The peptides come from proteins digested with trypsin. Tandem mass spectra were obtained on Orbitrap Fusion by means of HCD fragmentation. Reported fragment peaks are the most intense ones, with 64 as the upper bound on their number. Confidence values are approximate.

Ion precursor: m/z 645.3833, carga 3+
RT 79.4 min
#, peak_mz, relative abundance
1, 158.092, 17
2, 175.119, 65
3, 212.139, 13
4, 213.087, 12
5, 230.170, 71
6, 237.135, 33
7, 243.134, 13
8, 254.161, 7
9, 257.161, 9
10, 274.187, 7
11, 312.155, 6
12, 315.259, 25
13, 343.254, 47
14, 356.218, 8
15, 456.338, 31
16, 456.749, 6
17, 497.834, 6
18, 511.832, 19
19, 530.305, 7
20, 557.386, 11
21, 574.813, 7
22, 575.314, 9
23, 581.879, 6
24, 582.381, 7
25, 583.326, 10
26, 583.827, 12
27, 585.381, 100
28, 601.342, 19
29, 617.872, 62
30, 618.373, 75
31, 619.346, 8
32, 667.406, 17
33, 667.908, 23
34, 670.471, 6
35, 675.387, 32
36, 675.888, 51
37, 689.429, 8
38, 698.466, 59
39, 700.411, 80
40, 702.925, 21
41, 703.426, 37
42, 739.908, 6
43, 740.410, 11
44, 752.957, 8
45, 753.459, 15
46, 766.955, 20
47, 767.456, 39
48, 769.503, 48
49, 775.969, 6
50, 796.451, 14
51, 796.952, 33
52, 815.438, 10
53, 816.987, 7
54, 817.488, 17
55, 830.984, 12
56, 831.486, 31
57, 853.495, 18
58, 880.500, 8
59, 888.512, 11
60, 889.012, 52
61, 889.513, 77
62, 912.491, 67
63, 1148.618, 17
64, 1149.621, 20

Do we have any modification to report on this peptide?
Yes, it carries a TMT 6/10/11-plex tag on the N-terminus.

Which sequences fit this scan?
1. (tmt)-LLELAPRPDVAQQVR, 0.99

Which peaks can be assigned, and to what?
{"y1-17": 158.092, "y1": 175.119, "internal PD": 213.087, "cleaved tag": 230.170, "internal LE": 243.134, "internal PR": 254.161, "y2-17": 257.161, "y2": 274.187, "internal PDV": 312.155, "a1": 315.259, "b1": 343.254, "internal LEL": 356.218, "b2": 456.338, "y8^2": 456.749, "b7^2": 511.832, "y4": 530.305, "a3": 557.386, "y10-17^2": 574.813, "y10-17^2 isotope": 575.314, "y10^2": 583.326, "y10^2 isotope": 583.827, "b3": 585.381, "y5": 601.342, "b9^2": 617.872, "b9^2 isotope": 618.373, "b10^2": 667.406, "b10^2 isotope": 667.908, "a4": 670.471, "y12^2": 675.387, "y12^2 isotope": 675.888, "b4": 698.466, "y6": 700.411, "b11^2": 702.925, "y13^2": 739.908, "b12^2": 766.955, "b5": 769.503, "y14^2": 796.451, "y7": 815.438, "b13^2": 830.984, "y8": 912.491, "y10-17": 1148.618, "y10-17 isotope": 1149.621}

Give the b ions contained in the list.
b1, b2, b3, b4, b5, b7, b9, b10, b11, b12 and b13.

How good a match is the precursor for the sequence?
m/z calculated: 645.3843. Resulting error: -1.6 ppm.